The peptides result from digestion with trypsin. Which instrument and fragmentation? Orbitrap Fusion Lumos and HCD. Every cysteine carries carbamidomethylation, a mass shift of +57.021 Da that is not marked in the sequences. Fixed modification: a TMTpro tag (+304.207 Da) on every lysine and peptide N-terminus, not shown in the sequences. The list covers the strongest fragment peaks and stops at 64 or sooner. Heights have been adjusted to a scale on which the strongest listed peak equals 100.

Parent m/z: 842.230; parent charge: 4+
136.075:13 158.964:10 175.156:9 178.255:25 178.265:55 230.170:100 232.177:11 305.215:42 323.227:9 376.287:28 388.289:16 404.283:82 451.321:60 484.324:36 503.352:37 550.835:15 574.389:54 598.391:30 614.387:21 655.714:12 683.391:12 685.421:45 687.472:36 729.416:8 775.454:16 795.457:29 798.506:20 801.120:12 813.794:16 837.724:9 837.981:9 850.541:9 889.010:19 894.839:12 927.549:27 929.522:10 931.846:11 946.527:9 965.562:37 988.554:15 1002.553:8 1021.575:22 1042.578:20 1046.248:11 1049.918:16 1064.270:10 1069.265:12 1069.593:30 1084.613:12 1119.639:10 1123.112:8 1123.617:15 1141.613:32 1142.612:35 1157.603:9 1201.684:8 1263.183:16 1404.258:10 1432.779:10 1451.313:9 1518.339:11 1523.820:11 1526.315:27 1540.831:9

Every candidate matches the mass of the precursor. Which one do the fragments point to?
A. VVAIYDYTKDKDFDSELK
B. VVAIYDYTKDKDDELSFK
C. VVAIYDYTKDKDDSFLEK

B: VVAIYDYTKDKDDELSFK.

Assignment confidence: 0.99
Assigned peaks:
- 136.075: Y immonium
- 305.215: intact tag
- 376.287: a1
- 404.283: b1
- 451.321: y1
- 503.352: b2
- 574.389: b3
- 598.391: y2
- 685.421: y3
- 687.472: b4
- 775.454: b12^3+
- 795.457: y8^2+
- 798.506: y4
- 801.120: y12^3+
- 813.794: b13^3+
- 837.724: prec-H2O^4+
- 837.981: prec-NH3^4+
- 850.541: b5
- 889.010: b10^2+
- 927.549: y5
- 965.562: b6
- 1042.578: y6
- 1119.639: y11^2+
- 1157.603: y7